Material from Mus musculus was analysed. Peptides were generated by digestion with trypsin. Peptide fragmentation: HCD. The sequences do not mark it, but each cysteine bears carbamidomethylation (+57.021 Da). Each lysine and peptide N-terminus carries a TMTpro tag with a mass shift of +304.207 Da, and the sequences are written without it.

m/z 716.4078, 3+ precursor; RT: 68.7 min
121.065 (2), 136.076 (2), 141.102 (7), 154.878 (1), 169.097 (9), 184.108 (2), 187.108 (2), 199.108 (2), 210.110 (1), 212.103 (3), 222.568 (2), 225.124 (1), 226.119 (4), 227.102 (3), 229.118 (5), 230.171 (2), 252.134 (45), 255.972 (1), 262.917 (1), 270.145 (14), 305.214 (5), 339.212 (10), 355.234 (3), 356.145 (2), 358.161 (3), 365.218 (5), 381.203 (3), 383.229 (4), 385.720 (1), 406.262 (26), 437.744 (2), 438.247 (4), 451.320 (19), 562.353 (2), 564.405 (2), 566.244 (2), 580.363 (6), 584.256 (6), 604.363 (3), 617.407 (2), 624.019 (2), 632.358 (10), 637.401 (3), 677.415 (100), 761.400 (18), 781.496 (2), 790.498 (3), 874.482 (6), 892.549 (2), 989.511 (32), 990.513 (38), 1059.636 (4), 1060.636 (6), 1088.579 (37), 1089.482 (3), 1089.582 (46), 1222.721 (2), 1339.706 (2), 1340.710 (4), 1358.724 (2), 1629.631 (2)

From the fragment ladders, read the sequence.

At charge 3+, a precursor m/z of 716.4078 gives a neutral mass of 2146.202 Da.

y-ion series, C-terminus onward, starting at 19.018 (water plus a proton):
y1 451.320: +432.302 = K(+304.21)
y2 580.363: +129.043 = E
y3 677.415: +97.052 = P
y4 790.498: +113.083 = L/I
y(n) 1059.636: +269.138 = a gap, left open
Going from the last y ion to the whole peptide (MH+): 1087.57 = a gap, left open

Reading from the N-terminal end, the b series starts at a proton (1.007):
b1 406.262: +405.255 = T with the terminal +304.21
b3 632.358: +226.096 = a mass that would fit E + P
b4 761.400: +129.042 = E
b5 874.482: +113.082 = L/I
b6 989.511: +115.029 = D
b7 1088.579: +99.068 = V

Sequence with mass gaps: T<226.096>ELDV<269.138>LPEK. Leu and Ile weigh the same, so both are written L.

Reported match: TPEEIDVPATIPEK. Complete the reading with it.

Gap 226.096 -> PE (226.095)
Gap 269.138 -> PAT (269.138)
Its calculated mass is 2146.202 Da, and the precursor gives 2146.202.

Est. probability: 99%
Annotated peaks: internal PA-CO 141.102, internal PA 169.097, internal PE-CO 199.108, internal PE 227.102, internal ID 229.118, internal PAT-H2O 252.134, internal PAT 270.145, intact tag 305.214, y3++ 339.212, internal PEE 356.145, internal EID 358.161, internal PATI 383.229, b1 406.262, y1 451.320, y2-H2O 562.353, y2 580.363, internal PEEID 584.256, a3 604.363, b3 632.358, y3 677.415, b4 761.400, y4 790.498, b5 874.482, b6 989.511, b6 13C 990.513, y7 1059.636, b7 1088.579, b7 13C 1089.582, b10-H2O 1339.706